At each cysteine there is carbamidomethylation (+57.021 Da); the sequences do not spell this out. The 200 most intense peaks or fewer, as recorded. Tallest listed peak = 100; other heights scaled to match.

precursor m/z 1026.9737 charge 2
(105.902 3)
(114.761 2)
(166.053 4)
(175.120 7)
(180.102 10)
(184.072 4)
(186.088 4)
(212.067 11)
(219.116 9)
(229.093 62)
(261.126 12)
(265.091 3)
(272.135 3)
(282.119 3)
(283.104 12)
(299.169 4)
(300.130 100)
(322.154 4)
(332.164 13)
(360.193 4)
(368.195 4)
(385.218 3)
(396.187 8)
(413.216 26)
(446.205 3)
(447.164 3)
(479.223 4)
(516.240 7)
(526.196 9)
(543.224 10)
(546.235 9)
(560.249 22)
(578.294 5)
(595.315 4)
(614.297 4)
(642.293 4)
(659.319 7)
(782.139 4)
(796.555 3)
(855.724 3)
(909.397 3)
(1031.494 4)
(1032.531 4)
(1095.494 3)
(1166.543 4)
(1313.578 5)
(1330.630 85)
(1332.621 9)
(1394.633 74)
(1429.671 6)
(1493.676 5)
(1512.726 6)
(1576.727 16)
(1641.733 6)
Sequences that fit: {"NNAIM[Oxidation]VPMASVLTDEEM[Oxidation]R": "99%"}
Modified residues: oxidation on M5 and oxidation on M17
Precursor mass error: +0.1 ppm
Explained intensity: 80%
Backbone bonds with an ion: 10 of 17
From protein: C-type cytochrome (H16_A3451, Q0K652)
Residues: 94-111
Assignments: [(300.130, "b3"), (1330.630, "y12-CH4SO"), (1394.633, "y12"), (229.093, "b2"), (413.216, "b4"), (560.249, "b5"), (1576.727, "y14-CH4SO"), (332.164, "int(AIM[Oxidation])"), (261.126, "int(IM[Oxidation])"), (283.104, "b3-NH3"), (212.067, "b2-NH3"), (543.224, "b5-NH3"), (396.187, "b4-NH3"), (175.120, "y1"), (659.319, "b6"), (516.240, "y4-CH4SO"), (1166.543, "y10"), (186.088, "int(NA)"), (360.193, "int(IM[Oxidation]V)"), (642.293, "b6-NH3"), (1031.494, "y9-CH4SO"), (322.154, "y2"), (299.169, "int(NAI)"), (446.205, "int(NAIM[Oxidation])"), (1095.494, "y9"), (272.135, "a3"), (909.397, "y7"), (282.119, "b3-H2O"), (385.218, "a4")]

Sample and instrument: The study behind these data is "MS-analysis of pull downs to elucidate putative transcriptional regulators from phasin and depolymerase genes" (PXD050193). The analysed material came from Cupriavidus necator H16. Sample conditions: strain: Re2058/pCB113 (derived from H16); material: promoter pull-down eluate from crude protein extract; medium: mineral salts medium with canola oil and urea; treatment: promoter DNA pull-down. The proteins underwent trypsin digestion. The peptides were measured on Q Exactive HF. Multiply charged fragments may be listed at their singly charged m/z, since the data were charge-deconvoluted.